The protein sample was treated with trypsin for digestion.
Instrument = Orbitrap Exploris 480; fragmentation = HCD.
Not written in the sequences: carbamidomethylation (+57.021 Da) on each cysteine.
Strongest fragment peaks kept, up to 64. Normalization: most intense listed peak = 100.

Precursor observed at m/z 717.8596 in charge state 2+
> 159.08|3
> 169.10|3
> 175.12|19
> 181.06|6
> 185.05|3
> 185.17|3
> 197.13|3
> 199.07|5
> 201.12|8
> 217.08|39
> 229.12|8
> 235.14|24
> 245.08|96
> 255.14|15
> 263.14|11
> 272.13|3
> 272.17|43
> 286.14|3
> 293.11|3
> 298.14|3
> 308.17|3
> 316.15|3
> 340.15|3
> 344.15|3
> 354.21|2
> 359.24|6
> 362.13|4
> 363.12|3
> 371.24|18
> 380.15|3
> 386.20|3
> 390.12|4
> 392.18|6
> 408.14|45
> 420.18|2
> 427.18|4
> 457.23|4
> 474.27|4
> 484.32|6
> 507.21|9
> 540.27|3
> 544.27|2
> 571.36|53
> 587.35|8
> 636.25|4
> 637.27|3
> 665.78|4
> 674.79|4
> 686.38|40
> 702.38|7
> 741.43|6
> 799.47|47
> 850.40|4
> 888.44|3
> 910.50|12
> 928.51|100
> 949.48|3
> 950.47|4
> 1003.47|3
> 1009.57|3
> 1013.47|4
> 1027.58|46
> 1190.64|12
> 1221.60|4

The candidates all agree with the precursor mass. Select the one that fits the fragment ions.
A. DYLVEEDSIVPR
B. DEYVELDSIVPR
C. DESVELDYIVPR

Which one? B, DEYVELDSIVPR. Matching the b and y ions to the spectrum gives 7 for A, 14 for B and 6 for C.

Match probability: 99%
Peak labels:
mz,ion
928.51,y8
245.08,b2
571.36,y5
799.47,y7
1027.58,y9
408.14,b3
272.17,y2
686.38,y6
217.08,a2
235.14,internal YV-CO
175.12,y1
371.24,y3
255.14,y2-NH3
1190.64,y10
910.50,y8-H2O
263.14,internal YV
507.21,b4
229.12,internal VE
201.12,internal SI
392.18,internal EYV
484.32,y4
636.25,b5
390.12,b3-H2O
298.14,internal LDS-H2O
197.13,internal VP
316.15,internal LDS
293.11,internal EY
1009.57,y9-H2O
354.21,y3-NH3
Probably mixed in: VAIDHHAACGGDSGIYGIHLGQEDLDDADLDAIR/5 at m/z 718.74, with y3 359.24, y4 474.27, y5 587.35, y8 888.44, y9 1003.47